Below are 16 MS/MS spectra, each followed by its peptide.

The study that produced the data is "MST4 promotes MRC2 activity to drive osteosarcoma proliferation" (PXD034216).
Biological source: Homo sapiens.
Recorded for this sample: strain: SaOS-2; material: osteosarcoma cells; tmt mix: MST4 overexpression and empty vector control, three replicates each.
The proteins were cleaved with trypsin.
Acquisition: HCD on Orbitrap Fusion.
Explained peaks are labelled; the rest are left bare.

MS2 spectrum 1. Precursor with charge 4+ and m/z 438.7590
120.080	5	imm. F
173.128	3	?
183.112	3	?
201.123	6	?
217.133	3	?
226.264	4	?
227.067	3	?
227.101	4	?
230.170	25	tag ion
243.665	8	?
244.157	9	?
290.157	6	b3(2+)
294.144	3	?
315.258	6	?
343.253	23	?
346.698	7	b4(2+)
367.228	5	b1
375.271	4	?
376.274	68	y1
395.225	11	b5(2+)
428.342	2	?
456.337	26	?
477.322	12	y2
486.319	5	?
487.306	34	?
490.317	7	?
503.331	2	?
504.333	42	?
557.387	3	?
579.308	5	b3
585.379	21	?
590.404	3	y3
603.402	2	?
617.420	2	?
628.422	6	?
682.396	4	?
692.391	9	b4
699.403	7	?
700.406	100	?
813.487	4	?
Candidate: (tmt)-HPDLPFPEITK(tmt) 99%
Precursor error: +2.6 ppm
From protein: SWI/SNF-related matrix-associated actin-dependent regulator of chromatin subfamily E member 1-related (HMG20B, Q9P0W2)
Position in protein: 92-102
Protein's organism: Homo sapiens

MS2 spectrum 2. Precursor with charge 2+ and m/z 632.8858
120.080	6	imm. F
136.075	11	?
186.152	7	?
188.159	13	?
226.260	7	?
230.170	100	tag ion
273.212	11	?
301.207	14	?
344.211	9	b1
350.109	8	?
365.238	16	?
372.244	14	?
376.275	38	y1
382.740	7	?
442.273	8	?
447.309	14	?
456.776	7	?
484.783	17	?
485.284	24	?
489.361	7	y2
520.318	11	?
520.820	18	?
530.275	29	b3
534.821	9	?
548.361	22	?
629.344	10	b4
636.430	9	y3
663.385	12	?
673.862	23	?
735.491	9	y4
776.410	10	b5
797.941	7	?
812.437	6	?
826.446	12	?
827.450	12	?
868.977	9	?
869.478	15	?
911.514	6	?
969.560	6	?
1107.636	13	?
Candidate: (tmt)-NADVFLK(tmt) 99%
Precursor error: -1.8 ppm
From protein: Triple functional domain protein (TRIO, O75962)
Position in protein: 1080-1086
Protein's organism: Homo sapiens

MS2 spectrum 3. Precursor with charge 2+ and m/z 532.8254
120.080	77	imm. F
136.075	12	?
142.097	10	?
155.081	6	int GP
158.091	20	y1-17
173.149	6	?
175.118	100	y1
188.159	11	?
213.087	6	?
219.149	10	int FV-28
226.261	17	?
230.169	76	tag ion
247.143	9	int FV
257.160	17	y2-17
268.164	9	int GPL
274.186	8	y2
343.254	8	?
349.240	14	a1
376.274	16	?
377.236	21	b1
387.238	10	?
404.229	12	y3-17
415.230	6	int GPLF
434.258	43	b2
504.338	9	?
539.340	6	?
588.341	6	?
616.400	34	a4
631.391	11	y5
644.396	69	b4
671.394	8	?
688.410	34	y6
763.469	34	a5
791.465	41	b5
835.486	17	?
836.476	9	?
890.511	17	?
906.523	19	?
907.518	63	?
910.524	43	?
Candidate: (tmt)-FGPLFVR 98%
Precursor error: -1.8 ppm
From protein: Pentatricopeptide repeat-containing protein 2, mitochondrial (PTCD2, Q8WV60)
Position in protein: 132-138
Protein's organism: Homo sapiens

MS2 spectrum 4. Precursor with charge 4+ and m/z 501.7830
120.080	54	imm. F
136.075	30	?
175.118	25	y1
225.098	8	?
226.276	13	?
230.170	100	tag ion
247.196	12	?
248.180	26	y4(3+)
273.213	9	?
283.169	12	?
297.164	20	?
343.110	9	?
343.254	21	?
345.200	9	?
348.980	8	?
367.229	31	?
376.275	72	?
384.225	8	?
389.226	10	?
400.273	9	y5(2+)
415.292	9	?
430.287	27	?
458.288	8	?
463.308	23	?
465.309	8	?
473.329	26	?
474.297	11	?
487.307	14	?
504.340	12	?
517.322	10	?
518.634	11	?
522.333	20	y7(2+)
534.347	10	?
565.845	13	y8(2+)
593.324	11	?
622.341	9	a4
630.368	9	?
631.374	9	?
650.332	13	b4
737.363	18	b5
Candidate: (tmt)-TDGFSHSPFGLK(tmt)PR 98%
Precursor error: +1.7 ppm
From protein: Leucine-rich repeat and calponin homology domain-containing protein 2 (LRCH2, Q5VUJ6)
Position in protein: 602-615
Protein's organism: Homo sapiens

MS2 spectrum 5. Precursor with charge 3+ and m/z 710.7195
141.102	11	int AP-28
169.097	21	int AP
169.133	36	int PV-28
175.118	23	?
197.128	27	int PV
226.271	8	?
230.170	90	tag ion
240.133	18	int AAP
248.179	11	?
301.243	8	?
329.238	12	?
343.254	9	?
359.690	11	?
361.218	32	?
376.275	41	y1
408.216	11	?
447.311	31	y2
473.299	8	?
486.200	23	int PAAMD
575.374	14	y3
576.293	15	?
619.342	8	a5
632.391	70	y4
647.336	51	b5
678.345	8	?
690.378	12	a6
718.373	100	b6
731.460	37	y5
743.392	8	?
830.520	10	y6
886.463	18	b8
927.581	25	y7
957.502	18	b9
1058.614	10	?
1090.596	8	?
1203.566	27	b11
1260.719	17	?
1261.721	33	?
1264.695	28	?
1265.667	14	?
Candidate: (tmt)-GMGTAAPAAMDPVVGQAK(tmt) 99%
Precursor error: -0.6 ppm
From protein: Nonsense-mediated mRNA decay factor SMG9 (SMG9, Q9H0W8)
Position in protein: 153-170
Protein's organism: Homo sapiens

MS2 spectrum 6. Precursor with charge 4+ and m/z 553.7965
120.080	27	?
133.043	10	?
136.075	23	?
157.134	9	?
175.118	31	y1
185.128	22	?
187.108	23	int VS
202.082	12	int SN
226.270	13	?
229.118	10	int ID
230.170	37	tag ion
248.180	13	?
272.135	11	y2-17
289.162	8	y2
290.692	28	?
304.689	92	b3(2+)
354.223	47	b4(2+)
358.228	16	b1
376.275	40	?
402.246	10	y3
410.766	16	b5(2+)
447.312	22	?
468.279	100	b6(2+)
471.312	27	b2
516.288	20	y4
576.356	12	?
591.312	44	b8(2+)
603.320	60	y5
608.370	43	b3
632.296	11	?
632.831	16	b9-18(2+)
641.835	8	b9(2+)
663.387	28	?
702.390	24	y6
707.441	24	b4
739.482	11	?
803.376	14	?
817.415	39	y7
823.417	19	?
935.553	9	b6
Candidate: (tmt)-QIHVIDMDTIDVSNLNR 99%
Precursor error: +2.2 ppm
From protein: NEDD8-activating enzyme E1 catalytic subunit (UBA3, Q8TBC4)
Position in protein: 95-111
Protein's organism: Homo sapiens

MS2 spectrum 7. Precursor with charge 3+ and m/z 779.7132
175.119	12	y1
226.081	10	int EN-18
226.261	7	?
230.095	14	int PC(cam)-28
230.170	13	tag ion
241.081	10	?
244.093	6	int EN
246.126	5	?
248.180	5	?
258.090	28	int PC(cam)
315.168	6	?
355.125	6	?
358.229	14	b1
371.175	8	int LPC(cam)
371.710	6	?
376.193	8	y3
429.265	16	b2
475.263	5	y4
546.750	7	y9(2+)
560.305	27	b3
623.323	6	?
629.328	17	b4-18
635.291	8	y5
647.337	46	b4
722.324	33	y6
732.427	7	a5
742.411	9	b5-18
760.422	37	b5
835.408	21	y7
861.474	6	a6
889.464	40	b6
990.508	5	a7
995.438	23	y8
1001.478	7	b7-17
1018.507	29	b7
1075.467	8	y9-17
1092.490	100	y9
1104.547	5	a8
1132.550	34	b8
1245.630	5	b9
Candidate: (tmt)-QAMSLEENLPC(cam)ISC(cam)VSNR 99%
Precursor error: +2.2 ppm
From protein: Plexin-B2 (PLXNB2, O15031)
Position in protein: 617-634
Protein's organism: Homo sapiens

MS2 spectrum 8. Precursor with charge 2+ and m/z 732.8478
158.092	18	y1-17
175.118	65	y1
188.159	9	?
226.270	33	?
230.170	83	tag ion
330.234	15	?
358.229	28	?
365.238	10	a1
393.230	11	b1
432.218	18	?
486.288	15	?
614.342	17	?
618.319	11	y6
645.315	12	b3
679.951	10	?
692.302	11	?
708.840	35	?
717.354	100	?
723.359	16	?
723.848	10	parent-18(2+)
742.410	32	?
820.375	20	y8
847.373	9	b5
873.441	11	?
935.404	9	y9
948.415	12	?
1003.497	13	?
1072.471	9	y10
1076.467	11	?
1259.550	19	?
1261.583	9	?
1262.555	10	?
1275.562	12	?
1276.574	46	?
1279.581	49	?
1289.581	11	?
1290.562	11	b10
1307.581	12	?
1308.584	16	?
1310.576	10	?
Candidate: (tmt)-YHDSDEATAAR 99%
Precursor error: -2.3 ppm
From protein: Deoxycytidylate deaminase (DCTD, P32321)
Position in protein: 132-142
Protein's organism: Homo sapiens

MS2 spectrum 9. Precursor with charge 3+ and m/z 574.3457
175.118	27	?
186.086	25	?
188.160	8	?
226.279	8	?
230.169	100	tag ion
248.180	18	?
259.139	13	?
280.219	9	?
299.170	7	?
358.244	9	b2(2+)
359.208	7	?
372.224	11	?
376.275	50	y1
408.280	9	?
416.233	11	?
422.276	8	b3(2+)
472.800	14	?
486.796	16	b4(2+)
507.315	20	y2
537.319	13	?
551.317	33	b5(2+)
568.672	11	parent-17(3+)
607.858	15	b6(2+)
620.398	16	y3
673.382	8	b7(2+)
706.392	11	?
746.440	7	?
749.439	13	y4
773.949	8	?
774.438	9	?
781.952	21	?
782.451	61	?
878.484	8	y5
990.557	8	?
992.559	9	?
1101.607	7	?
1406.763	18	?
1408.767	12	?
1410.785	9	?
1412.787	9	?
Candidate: (tmt)-K(tmt)QQEELMK(tmt) 99%
Precursor error: -0.5 ppm
From protein: Splicing factor Cactin (CACTIN, Q8WUQ7)
Position in protein: 151-158
Protein's organism: Homo sapiens

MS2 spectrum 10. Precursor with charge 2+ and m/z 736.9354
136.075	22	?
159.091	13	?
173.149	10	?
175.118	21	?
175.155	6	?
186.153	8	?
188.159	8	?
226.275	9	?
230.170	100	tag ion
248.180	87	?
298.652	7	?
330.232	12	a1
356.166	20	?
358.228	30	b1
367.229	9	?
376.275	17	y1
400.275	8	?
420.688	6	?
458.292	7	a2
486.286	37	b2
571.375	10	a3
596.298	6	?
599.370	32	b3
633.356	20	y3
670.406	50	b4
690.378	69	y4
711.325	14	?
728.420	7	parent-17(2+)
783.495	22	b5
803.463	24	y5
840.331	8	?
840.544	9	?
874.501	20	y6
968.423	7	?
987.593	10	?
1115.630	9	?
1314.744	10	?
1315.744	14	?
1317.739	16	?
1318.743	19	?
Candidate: (tmt)-QQLAIGPC(cam)K(tmt) 99%
Precursor error: -1.6 ppm
From protein: Arf-GAP with GTPase, ANK repeat and PH domain-containing protein 3 (AGAP3, Q96P47)
Position in protein: 256-264
Protein's organism: Homo sapiens

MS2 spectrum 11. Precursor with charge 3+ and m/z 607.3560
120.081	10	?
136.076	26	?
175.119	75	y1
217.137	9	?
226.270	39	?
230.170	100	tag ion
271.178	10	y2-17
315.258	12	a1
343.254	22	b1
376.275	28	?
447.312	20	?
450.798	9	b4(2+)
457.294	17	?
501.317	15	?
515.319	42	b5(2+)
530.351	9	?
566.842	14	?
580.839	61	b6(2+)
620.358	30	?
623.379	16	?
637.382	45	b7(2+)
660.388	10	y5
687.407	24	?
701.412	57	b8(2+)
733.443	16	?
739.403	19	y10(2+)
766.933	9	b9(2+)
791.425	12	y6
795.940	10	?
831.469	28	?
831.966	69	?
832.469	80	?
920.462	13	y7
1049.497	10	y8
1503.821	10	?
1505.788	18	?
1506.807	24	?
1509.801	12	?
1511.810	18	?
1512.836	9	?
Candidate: (tmt)-LAK(tmt)EEMLQMIR 99%
Precursor error: -0.2 ppm
From protein: SWI/SNF-related matrix-associated actin-dependent regulator of chromatin subfamily A member 1 (SMARCA1, P28370)
Position in protein: 648-658
Protein's organism: Homo sapiens

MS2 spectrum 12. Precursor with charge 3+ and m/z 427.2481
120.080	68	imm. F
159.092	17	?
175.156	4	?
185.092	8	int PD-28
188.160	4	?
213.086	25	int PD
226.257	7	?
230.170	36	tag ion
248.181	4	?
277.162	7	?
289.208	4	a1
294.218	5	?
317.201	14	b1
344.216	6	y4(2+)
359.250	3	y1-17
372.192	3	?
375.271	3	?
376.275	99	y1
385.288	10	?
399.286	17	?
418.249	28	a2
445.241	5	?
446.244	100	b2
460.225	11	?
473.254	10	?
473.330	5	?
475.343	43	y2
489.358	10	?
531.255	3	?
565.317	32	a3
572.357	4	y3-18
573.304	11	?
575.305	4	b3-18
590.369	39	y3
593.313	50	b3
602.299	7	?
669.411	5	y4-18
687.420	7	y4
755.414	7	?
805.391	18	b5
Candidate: (tmt)-SEFPDVK(tmt) 99%
Precursor error: -0.1 ppm
From protein: Signal peptide peptidase-like 2A (SPPL2A, Q8TCT8)
Position in protein: 128-134
Protein's organism: Homo sapiens

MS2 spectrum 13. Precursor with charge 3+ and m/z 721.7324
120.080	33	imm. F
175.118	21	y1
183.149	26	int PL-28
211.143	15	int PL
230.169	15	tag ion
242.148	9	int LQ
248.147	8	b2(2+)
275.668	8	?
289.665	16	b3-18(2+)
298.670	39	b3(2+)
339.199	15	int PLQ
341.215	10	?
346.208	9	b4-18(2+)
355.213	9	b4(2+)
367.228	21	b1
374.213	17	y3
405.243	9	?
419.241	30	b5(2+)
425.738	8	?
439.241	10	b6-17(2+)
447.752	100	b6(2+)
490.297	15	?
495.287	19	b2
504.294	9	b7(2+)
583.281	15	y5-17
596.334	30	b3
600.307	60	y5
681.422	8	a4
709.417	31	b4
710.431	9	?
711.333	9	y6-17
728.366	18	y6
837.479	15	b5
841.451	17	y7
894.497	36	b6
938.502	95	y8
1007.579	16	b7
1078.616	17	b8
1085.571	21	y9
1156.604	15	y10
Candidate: (tmt)-HQTLQGLAFPLQPEAQR 99%
Precursor error: -2.1 ppm
From protein: Twinfilin-2 (TWF2, Q6IBS0)
Position in protein: 172-188
Protein's organism: Homo sapiens

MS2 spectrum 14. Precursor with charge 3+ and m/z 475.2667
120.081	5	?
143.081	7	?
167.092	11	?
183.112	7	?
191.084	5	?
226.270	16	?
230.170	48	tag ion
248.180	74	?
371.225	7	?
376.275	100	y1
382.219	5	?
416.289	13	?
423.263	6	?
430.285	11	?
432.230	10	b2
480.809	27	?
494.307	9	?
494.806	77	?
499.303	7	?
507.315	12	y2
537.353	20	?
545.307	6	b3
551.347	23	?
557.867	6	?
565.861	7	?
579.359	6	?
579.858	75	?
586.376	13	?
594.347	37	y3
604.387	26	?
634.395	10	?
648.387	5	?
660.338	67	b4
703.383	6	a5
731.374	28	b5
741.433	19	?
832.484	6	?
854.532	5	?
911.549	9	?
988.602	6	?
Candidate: (tmt)-SDLDAVSMK(tmt) 99%
Precursor error: -0.8 ppm
From protein: Microtubule-actin cross-linking factor 1, isoforms 1/2/3/4/5 (MACF1, Q9UPN3)
Position in protein: 1106-1114
Protein's organism: Homo sapiens

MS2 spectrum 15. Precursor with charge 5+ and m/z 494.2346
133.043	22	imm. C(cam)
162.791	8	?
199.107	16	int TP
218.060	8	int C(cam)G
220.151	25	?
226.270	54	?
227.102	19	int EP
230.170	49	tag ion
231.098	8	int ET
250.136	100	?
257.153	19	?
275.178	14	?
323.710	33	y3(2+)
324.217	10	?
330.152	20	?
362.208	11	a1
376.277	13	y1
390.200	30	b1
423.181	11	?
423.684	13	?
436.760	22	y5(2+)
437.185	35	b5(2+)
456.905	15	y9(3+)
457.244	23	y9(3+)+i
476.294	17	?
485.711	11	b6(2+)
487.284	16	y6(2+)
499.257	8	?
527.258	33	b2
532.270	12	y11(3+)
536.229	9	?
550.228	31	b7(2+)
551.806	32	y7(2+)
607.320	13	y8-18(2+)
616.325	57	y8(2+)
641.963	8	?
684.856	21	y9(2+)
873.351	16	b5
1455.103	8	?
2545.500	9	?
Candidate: (tmt)-C(cam)HC(cam)GEPEHEETPENRK(tmt) 99%
Precursor error: -2.3 ppm
From protein: Dystonin (DST, Q03001)
Position in protein: 2071-2086
Protein's organism: Homo sapiens

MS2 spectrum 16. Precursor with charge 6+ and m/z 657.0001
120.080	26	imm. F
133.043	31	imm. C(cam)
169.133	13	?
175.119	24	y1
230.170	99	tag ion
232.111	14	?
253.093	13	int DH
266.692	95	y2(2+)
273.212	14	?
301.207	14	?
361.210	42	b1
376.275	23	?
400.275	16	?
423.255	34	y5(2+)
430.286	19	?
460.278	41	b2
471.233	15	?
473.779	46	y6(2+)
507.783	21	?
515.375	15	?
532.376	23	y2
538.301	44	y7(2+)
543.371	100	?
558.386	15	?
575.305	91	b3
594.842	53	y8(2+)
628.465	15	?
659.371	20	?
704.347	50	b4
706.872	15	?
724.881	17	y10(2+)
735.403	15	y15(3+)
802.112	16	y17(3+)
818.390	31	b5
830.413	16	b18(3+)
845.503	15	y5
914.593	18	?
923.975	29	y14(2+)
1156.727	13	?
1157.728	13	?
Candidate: (tmt)-MVDENC(cam)VGFDHTVK(tmt)PVSDMELETPTDK(tmt)R 99%
Precursor error: -2.7 ppm
From protein: Multifunctional protein CAD (CAD, P27708)
Position in protein: 782-809
Protein's organism: Homo sapiens